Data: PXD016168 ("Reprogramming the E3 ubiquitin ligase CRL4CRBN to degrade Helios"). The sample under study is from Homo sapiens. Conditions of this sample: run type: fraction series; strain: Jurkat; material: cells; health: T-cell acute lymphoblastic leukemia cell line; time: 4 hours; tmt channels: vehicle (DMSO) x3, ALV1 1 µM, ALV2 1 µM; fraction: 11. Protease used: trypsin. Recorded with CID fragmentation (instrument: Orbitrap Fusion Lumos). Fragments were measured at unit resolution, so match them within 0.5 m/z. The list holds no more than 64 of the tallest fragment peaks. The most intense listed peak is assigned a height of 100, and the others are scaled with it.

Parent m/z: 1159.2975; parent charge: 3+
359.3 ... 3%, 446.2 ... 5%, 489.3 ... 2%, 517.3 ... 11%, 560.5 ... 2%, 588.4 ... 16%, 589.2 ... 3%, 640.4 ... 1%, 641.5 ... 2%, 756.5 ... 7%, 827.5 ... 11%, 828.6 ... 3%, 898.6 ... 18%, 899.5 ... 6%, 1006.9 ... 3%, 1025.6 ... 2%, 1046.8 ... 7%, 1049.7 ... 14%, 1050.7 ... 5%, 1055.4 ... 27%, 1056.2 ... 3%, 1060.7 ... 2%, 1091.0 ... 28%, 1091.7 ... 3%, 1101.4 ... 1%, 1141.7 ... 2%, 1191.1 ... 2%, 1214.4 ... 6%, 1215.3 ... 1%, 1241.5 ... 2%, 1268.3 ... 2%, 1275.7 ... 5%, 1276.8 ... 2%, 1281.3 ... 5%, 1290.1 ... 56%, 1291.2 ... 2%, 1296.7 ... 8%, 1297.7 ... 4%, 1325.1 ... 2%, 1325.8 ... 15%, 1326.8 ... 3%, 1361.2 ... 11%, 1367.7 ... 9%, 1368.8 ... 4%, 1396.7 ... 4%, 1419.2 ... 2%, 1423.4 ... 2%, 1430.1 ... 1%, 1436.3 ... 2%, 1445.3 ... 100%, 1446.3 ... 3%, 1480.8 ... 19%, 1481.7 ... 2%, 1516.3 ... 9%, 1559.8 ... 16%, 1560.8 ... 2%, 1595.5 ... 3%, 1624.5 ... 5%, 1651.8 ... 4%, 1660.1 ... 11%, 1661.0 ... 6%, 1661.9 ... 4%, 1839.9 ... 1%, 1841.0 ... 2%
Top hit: [+229.1629]-ESAAPAAAPTAEAPPPSVVTRPEPQALPSPAIR, very strong, 99%
Mods: a TMT 6/10/11-plex tag on the N-terminus
Elemental formula: C151[13C]4H252N41[15N]O48
Monoisotopic mass: 3474.8674 Da
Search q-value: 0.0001
From protein: Probable ATP-dependent RNA helicase DDX17 (DDX17, Q92841)
Organism: Homo sapiens
Precursor neutral mass: 3474.871 Da
Residues the ladder does not order: E1-S2, P5-A6, P9-E12, P15-R21, P22-E23, P24-L27, P28-R33
Marked peaks:
359.3 ... 3% <?>, 446.2 ... 5% <b2>, 489.3 ... 2% <a3>, 517.3 ... 11% <b3>, 560.5 ... 2% <?>, 588.4 ... 16% <b4>, 589.2 ... 3% <b4 iso1>, 640.4 ... 1% <y6>, 641.5 ... 2% <?>, 756.5 ... 7% <b6>, 827.5 ... 11% <b7>, 828.6 ... 3% <b7 iso1>, 898.6 ... 18% <b8>, 899.5 ... 6% <b8 iso1>, 1006.9 ... 3% <y19 2+>, 1025.6 ... 2% <?>, 1046.8 ... 7% <?>, 1049.7 ... 14% <y10>, 1050.7 ... 5% <y10 iso1>, 1055.4 ... 27% <y20 2+>, 1056.2 ... 3% <?>, 1060.7 ... 2% <?>, 1091.0 ... 28% <y21 2+>, 1091.7 ... 3% <?>, 1101.4 ... 1% <?>, 1141.7 ... 2% <?>, 1191.1 ... 2% <?>, 1214.4 ... 6% <b23 2+>, 1215.3 ... 1% <?>, 1241.5 ... 2% <?>, 1268.3 ... 2% <?>, 1275.7 ... 5% <y12>, 1276.8 ... 2% <y12 iso1>, 1281.3 ... 5% <?>, 1290.1 ... 56% <y25 2+>, 1291.2 ... 2% <?>, 1296.7 ... 8% <b12>, 1297.7 ... 4% <b12 iso1>, 1325.1 ... 2% <?>, 1325.8 ... 15% <?>, 1326.8 ... 3% <?>, 1361.2 ... 11% <y27 2+>, 1367.7 ... 9% <b13>, 1368.8 ... 4% <b13 iso1>, 1396.7 ... 4% <?>, 1419.2 ... 2% <?>, 1423.4 ... 2% <?>, 1430.1 ... 1% <?>, 1436.3 ... 2% <?>, 1445.3 ... 100% <?>, 1446.3 ... 3% <?>, 1480.8 ... 19% <?>, 1481.7 ... 2% <?>, 1516.3 ... 9% <?>, 1559.8 ... 16% <?>, 1560.8 ... 2% <?>, 1595.5 ... 3% <?>, 1624.5 ... 5% <?>, 1651.8 ... 4% <?>, 1660.1 ... 11% <?>, 1661.0 ... 6% <?>, 1661.9 ... 4% <?>, 1839.9 ... 1% <?>, 1841.0 ... 2% <?>